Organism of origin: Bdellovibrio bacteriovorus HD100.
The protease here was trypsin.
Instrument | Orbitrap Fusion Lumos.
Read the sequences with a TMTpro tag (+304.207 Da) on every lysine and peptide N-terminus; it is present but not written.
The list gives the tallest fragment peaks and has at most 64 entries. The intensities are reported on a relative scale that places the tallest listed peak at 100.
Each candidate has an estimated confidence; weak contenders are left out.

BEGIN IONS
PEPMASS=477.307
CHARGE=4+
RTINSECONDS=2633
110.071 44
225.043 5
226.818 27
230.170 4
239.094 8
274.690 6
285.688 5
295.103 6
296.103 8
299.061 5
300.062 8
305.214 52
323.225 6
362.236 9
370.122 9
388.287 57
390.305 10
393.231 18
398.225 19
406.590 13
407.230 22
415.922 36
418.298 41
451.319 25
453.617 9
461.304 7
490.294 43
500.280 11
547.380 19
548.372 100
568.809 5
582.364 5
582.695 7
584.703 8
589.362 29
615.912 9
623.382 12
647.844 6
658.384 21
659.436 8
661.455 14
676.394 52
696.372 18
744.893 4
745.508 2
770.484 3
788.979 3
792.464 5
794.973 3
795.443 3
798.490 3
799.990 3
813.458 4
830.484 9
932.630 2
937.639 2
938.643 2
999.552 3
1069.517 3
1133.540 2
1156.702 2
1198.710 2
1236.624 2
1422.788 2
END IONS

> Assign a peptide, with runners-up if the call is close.
GQVSHKLPK
Reliability: firm, 99%

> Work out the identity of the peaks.
m/z 548.37: y2
m/z 676.39: b4
m/z 305.21: cleaved tag
m/z 110.07: imm H
m/z 490.29: b2
m/z 415.92: b6^3
m/z 589.36: b3
m/z 451.32: y1
m/z 407.23: b5^2
m/z 658.38: b4-H2O
m/z 547.38: y4^2
m/z 398.23: b5-H2O^2
m/z 661.46: y3
m/z 623.38: b6^2
m/z 453.62: b7^3
m/z 362.24: b1
m/z 615.91: y5^2
m/z 274.69: y2^2
m/z 813.46: b5
m/z 795.44: b5-H2O
m/z 770.48: internal SHKL

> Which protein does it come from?
Uncharacterized protein (Bd1956, Q6MLQ1), residues 23 to 31.

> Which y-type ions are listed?
y1, y2, y3, y4 and y5.

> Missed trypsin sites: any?
Yes; the enzyme missed 1, after K6.